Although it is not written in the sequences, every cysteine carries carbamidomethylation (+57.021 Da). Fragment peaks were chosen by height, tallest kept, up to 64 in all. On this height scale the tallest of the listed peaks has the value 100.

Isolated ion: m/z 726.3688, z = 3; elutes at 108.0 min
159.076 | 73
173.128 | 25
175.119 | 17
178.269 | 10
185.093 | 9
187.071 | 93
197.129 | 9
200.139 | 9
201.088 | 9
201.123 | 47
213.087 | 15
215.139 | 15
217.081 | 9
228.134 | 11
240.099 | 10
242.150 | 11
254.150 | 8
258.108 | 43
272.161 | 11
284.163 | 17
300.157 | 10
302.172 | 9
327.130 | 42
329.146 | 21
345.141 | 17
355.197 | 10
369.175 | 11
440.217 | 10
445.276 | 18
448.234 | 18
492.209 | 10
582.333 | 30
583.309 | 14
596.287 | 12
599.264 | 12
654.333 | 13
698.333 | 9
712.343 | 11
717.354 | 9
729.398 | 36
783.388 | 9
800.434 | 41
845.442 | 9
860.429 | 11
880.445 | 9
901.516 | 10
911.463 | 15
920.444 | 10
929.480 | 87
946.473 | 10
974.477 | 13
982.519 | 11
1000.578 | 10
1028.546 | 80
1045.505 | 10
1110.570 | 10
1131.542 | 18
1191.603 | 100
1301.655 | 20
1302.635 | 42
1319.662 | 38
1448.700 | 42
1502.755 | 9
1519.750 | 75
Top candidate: DAASLTVAEQYVEAFHNLAK
Confidence in the match: confident, 99%
PTMs: none | Mass error: +2.1 ppm | Intensity explained: 75% | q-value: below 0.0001 | Order not shown by the fragments: D1-A2, T6-V7, A8-E9, N17-K20
Fragment assignments: 445.276 y(4), 582.333 y(5), 729.398 y(6), 800.434 y(7), 929.480 y(8), 1028.546 y(9), 1191.603 y(10), 1319.662 y(11), 1519.750 y(13), 860.429 y(15) 2+, 187.071 b(2), 258.108 b(3), 345.141 b(4), 1448.700 b(14), 200.139 y(2)-H2O, 201.123 y(2)-NH3, 911.463 y(8)-H2O, 1301.655 y(11)-H2O, 1302.635 y(11)-NH3, 240.099 b(3)-H2O, 327.130 b(4)-H2O, 440.217 b(5)-H2O, 1131.542 b(11)-H2O, 159.076 a(2), 197.129 LT-H2O internal, 201.088 AE internal, 215.139 LT internal, 228.134 NL internal, 254.150 ASL-H2O internal, 272.161 ASL internal, 302.172 SLT internal, 329.146 AEQ internal, 492.209 AEQY internal

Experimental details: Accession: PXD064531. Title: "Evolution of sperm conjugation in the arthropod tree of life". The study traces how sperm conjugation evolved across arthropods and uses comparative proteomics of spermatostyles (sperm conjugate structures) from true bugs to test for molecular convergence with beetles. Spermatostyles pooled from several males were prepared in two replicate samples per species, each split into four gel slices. The sample: organism: Cuerna striata; material: spermatostyles (pooled from several males); extract: SDS-PAGE gel slice, in-gel tryptic digest; fraction: gel slice 2. The protein sample was treated with trypsin for digestion. Instrument of acquisition: Orbitrap Fusion Lumos.